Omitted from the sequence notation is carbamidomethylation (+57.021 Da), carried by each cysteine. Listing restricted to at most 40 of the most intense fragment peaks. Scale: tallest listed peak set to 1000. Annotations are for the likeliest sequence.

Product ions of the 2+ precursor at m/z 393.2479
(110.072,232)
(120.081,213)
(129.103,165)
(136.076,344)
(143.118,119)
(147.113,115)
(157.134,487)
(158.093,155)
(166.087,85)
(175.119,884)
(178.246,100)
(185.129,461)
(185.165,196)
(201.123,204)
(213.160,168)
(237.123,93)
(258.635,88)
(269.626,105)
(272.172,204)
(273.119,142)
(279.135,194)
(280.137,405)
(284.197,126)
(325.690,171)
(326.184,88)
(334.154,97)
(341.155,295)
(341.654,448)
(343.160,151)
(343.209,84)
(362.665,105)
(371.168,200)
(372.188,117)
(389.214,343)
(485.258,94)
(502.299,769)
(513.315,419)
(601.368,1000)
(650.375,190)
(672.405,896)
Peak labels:
ion	m/z
y(1)	175.12
y(3)	389.21
y(4)	502.30
y(5)	601.37
y(6)	672.41
b(2)	185.13
b(3)	284.20
y(1)-NH3	158.09
y(2)-NH3	273.12
y(3)-NH3	372.19
a(2)	157.13
VL-CO internal	185.17
VL internal	213.16
Assignment: IAVLVDR
Est. probability: 0.99
PTMs: none
Formula: C35H64N10O10
Monoisotopic mass: 784.4807 Da
Precursor mass error: +0.7 ppm
Intensity explained: 53%
Bonds covered: 5 of 6
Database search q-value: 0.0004
Order not fixed by the main ion series: V5-D6

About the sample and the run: organism=Moorella thermoacetica ATCC 39073. Sample conditions: strain: ATCC 39073. The protease used was trypsin. Fragmentation by HCD; spectra measured on Orbitrap Fusion Lumos.